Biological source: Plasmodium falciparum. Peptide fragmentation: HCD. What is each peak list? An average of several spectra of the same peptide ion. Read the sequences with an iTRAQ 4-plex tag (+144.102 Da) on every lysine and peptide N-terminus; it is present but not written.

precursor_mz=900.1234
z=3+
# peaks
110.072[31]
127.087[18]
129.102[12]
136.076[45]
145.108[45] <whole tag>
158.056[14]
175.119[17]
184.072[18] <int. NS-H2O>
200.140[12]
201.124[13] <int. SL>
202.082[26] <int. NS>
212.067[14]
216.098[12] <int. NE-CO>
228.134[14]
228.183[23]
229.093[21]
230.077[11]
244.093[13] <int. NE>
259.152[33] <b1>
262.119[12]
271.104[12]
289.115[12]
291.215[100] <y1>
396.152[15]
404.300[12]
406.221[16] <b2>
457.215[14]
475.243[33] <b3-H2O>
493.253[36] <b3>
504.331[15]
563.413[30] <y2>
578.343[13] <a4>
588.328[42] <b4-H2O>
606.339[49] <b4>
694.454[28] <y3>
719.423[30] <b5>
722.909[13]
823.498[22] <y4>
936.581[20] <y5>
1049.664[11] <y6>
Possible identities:
  NFSLIS(+79.97)NSMTSNELLEMKK, low
  NFSLISNS(+79.97)MTSNELLEMKK, very low
  NFSLISNSMTS(+79.97)NELLEMKK, very low
  NFSLISNSMT(+79.97)SNELLEMKK, very low
Positional isomers that this scan does not fully resolve.